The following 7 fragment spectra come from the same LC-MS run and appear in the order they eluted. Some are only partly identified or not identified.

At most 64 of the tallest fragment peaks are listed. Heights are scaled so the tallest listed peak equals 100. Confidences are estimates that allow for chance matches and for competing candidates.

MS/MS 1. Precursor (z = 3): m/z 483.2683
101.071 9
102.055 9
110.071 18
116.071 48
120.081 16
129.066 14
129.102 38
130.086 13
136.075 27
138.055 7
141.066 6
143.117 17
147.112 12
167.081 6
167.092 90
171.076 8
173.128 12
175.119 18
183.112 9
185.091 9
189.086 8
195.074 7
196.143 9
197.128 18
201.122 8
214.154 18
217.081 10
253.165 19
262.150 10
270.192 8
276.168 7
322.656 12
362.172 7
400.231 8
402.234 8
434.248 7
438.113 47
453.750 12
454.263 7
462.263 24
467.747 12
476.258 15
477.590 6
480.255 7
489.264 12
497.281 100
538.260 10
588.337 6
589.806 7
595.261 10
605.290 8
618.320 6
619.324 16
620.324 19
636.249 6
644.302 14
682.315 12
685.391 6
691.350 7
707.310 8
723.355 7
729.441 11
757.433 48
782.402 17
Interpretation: LRPLYNH[Carbamidomethyl]PAGPR (confidence 40%)
Labelled peaks: 175.12 (y1); 400.23 (y4); 497.28 (y5); 691.35 (y6); 589.81 (y10++); 270.19 (b2); 757.43 (b6); 476.26 (b7++); 480.26 (y5-NH3); 253.17 (b2-NH3); 467.75 (b7-NH3++); 729.44 (a6); 477.59 (precursor-NH3+++); 110.07 (imm. H); 136.08 (imm. Y)

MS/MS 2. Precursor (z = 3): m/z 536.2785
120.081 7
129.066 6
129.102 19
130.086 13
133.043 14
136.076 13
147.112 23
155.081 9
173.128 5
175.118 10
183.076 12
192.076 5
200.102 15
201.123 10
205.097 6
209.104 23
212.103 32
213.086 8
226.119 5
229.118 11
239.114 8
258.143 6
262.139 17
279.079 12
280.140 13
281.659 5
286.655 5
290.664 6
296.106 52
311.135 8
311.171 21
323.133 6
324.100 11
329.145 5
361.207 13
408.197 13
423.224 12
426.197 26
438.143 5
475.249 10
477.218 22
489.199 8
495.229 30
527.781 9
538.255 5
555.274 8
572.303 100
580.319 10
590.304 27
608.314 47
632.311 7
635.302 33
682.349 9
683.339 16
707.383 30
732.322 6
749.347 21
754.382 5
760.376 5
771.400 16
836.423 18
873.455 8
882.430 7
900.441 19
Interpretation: AHAQSLVEAQPNVDK (confidence 99%)
Backbone bonds with an ion: 12 of 14
Peptide ends: one end was not made by the enzyme
Residues whose order the peaks leave open: A1-H2, A9-Q10
Labelled peaks: 147.11 (y1); 262.14 (y2); 361.21 (y3); 475.25 (y4); 572.30 (y5); 286.66 (y5++); 771.40 (y7); 900.44 (y8); 209.10 (b2); 280.14 (b3); 408.20 (b4); 495.23 (b5); 608.31 (b6); 707.38 (b7); 836.42 (b8); 129.10 (y1-H2O); 130.09 (y1-NH3); 555.27 (y5-NH3); 682.35 (y6-H2O); 683.34 (y6-NH3); 882.43 (y8-H2O); 477.22 (b5-H2O); 239.11 (b5-H2O++); 590.30 (b6-H2O); 580.32 (a6); 173.13 (int(SL-CO)); 200.10 (int(AQ)); 201.12 (int(SL)); 212.10 (int(PN)); 226.12 (int(QP)); 229.12 (int(VE)); 311.14 (int(EAQ-H2O)); 311.17 (int(PNV)); 329.15 (int(EAQ)); 426.20 (int(EAQP))

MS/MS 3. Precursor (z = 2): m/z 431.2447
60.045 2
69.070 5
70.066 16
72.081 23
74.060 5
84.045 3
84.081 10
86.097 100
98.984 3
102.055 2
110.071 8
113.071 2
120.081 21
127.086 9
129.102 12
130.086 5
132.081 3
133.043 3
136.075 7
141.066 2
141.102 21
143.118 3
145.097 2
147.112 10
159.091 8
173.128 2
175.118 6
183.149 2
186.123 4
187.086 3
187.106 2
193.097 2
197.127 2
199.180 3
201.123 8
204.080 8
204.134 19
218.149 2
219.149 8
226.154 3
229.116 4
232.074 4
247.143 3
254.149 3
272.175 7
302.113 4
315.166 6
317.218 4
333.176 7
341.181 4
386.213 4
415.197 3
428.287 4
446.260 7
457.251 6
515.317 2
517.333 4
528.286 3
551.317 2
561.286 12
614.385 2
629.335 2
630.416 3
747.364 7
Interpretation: C[Carbamidomethyl]AISILGK (confidence 80%)
Labelled peaks: 147.11 (y1); 204.13 (y2); 317.22 (y3); 517.33 (y5); 630.42 (y6); 232.07 (b2); 129.10 (y1-H2O); 130.09 (y1-NH3); 186.12 (y2-H2O); 187.11 (y2-NH3); 133.04 (a1); 204.08 (a2); 60.05 (imm. S); 84.08 (imm. K-NH3); 86.10 (imm. L/I)

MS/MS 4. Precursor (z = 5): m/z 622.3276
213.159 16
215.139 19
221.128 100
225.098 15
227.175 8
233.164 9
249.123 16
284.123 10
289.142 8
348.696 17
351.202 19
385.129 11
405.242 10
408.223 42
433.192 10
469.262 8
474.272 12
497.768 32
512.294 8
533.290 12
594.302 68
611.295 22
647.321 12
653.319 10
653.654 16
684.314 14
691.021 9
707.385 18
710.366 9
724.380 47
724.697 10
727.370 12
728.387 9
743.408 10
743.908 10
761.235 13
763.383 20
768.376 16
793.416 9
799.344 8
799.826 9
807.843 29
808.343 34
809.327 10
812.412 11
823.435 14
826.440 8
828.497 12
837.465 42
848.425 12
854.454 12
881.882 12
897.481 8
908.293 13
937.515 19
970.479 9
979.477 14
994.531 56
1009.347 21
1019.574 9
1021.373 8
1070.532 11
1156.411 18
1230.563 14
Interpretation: LLSHC[Carbamidomethyl]LLVTLASHHPADFTPAVH[Carbamidomethyl]ASLDK (confidence 40%)
Labelled peaks: 533.29 (y5); 727.37 (y6); 826.44 (y7); 897.48 (y8); 994.53 (y9); 497.77 (y9++); 763.38 (y14++); 979.48 (y18++); 653.32 (y18+++); 691.02 (y19+++); 724.70 (y20+++); 227.18 (b2); 611.30 (b5); 724.38 (b6); 837.47 (b7); 970.48 (y18-H2O++); 1019.57 (b9-H2O); 284.12 (int(PAD)); 385.13 (int(SHC[Carbamidomethyl])); 433.19 (int(ASHH)); 653.65 (y18+++ isotope)

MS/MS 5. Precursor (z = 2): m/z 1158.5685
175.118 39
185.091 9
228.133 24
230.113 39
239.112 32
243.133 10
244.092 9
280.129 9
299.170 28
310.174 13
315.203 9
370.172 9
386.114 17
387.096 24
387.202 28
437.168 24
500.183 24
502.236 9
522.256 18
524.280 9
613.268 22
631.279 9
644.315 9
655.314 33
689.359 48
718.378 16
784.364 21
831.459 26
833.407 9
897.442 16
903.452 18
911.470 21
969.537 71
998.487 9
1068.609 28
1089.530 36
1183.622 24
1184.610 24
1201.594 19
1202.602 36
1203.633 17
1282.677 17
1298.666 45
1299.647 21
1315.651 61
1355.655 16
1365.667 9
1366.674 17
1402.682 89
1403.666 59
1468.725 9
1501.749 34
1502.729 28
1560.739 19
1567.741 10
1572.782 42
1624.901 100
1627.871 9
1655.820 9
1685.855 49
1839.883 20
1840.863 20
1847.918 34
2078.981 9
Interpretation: EN[Deamidated]C[Carbamidomethyl]LILAVSPANSDLANSDALK (confidence 35%)
Labelled peaks: 718.38 (y7); 831.46 (y8); 1315.65 (y13); 1402.68 (y14); 1501.75 (y15); 1572.78 (y16); 1685.86 (y17); 631.28 (b5); 387.10 (b3-H2O); 500.18 (b4-H2O); 613.27 (b5-H2O); 897.44 (b8-NH3); 299.17 (int(LAN)); 370.17 (int(SPAN)); 502.24 (int(N[Deamidated]C[Carbamidomethyl]LI))

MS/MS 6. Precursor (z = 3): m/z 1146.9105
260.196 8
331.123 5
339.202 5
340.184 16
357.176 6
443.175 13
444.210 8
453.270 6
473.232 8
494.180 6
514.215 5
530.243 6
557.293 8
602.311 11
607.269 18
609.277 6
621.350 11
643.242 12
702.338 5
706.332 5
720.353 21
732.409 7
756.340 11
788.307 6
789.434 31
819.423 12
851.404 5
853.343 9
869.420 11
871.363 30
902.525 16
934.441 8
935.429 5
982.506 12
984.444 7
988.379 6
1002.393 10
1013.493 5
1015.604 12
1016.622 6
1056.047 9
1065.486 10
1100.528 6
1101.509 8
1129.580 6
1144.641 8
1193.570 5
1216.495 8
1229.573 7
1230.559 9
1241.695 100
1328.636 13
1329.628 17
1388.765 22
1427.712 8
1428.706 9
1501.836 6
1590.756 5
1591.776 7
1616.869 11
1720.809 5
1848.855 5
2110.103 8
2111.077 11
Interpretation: YSDQLIVDMPTEDAELDLFPELIGTEEIIK at M+2 (confidence 99%)
Backbone bonds with an ion: 16 of 29
Residues whose order the peaks leave open: Y1-Q4, P10-L16, T25-I28, I29-K30
Labelled peaks: 260.20 (y2); 732.41 (y6); 789.43 (y7); 902.53 (y8); 1015.60 (y9); 1144.64 (y10); 1241.70 (y11); 621.35 (y11++); 1388.77 (y12); 1501.84 (y13); 1616.87 (y14); 494.18 (b4); 607.27 (b5); 720.35 (b6); 819.42 (b7); 934.44 (b8); 1065.49 (b9); 1129.58 (y20-NH3++); 702.34 (b6-H2O); 331.12 (int(SDQ)); 340.18 (int(PEL)); 357.18 (int(DQL)); 443.18 (int(PTED)); 444.21 (int(SDQL)); 453.27 (int(PELI)); 514.22 (int(PTEDA))

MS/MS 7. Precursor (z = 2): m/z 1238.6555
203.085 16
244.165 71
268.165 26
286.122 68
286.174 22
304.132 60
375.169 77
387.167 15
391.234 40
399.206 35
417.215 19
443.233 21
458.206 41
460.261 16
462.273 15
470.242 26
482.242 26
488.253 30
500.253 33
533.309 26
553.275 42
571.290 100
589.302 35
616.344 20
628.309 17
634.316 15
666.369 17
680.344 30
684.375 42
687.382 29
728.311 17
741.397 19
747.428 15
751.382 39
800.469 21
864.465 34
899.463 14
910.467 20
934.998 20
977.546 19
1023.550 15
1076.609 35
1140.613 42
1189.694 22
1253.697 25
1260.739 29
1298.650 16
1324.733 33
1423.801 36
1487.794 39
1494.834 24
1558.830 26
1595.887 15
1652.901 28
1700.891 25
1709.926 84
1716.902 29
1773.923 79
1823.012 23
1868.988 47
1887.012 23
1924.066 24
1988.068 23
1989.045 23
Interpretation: ATMALTLGGTAYAIYLLAM[Oxidation]AAFPK at M+1 (confidence 99%)
Backbone bonds with an ion: 19 of 23
Residues whose order the peaks leave open: A1-M3, G9-T10, P23-K24
Labelled peaks: 244.17 (y2); 391.23 (y3); 462.27 (y4); 533.31 (y5); 680.34 (y6); 751.38 (y7); 864.47 (y8); 977.55 (y9); 1140.61 (y10); 1253.70 (y11); 1324.73 (y12); 1487.79 (y13); 1558.83 (y14); 1716.90 (y16); 1773.92 (y17); 1887.01 (y18); 1988.07 (y19); 304.13 (b3); 375.17 (b4); 488.25 (b5); 589.30 (b6); 616.34 (y6-CH4SO); 687.38 (y7-CH4SO); 800.47 (y8-CH4SO); 1076.61 (y10-CH4SO); 1189.69 (y11-CH4SO); 1260.74 (y12-CH4SO); 1423.80 (y13-CH4SO); 1494.83 (y14-CH4SO); 1595.89 (y15-CH4SO); 1652.90 (y16-CH4SO); 1709.93 (y17-CH4SO); 1823.01 (y18-CH4SO); 1868.99 (y18-H2O); 935.00 (y18-H2O++); 1924.07 (y19-CH4SO); 286.12 (b3-H2O); 470.24 (b5-H2O); 571.29 (b6-H2O); 684.38 (b7-H2O); 741.40 (b8-H2O); 899.46 (b10-H2O); 460.26 (a5); 203.09 (int(MA)); 268.17 (int(ALT-H2O)); 286.17 (int(ALT)); 417.22 (int(TMAL))

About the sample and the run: Sampled organism(s): Mus musculus. Recorded for this sample: genotype: wild type. Enzyme: trypsin. Measured on Q Exactive Plus (HCD).